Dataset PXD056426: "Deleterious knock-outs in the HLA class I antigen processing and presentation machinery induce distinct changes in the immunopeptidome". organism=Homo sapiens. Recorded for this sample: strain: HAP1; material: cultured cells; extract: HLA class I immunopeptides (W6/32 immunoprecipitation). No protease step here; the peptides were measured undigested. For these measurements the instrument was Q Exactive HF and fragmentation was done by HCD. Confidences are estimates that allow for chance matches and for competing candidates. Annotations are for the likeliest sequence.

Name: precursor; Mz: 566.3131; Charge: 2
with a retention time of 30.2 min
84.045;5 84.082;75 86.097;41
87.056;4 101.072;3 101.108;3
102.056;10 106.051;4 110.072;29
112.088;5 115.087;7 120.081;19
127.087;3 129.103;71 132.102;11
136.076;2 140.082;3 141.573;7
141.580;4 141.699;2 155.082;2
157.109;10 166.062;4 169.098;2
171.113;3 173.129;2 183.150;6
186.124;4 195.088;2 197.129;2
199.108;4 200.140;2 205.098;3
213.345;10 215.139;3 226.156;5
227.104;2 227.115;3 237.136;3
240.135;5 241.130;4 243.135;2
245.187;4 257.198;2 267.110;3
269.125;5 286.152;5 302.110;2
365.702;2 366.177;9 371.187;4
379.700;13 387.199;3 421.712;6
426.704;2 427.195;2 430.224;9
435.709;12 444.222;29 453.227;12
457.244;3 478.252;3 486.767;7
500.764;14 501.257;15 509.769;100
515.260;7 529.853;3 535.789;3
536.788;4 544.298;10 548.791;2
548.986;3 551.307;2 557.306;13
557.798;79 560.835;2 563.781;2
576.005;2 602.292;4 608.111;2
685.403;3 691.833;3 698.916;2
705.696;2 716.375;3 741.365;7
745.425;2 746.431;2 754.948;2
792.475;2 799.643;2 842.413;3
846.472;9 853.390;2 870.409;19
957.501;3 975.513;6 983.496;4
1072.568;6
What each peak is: prec-NH3^2 (557.798), imm. L/I (86.097), b7^2 (444.222), b7-NH3 (870.409), b8^2 (500.764), b6^2 (379.700), prec-H2O^2 (557.306), b7-NH3^2 (435.709), y1 (132.102), imm. E (102.056), y7 (846.472), b6-NH3 (741.365), b4 (515.260), y8 (975.513), imm. E-H2O (84.045), imm. R-NH3 (112.088), b2 (286.152), b2-NH3 (269.125), b6-NH3^2 (371.187), y2 (245.187), b8-NH3 (983.496), b5 (602.292), imm. Q (101.072), b3 (387.199), y8-H2O (957.501), y6 (745.425)
Best match: RETQSREIL
How sure: 0.99
Alternative assignments: none in contention
Modifications: none; Elemental formula: C46H82N16O17; Calculated monoisotopic mass: 1130.6044 Da; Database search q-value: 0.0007; Protein: Nuclear factor of activated T-cells 5 (NFAT5, O94916); Position in protein: 714-722; Neutral mass: 1130.612 Da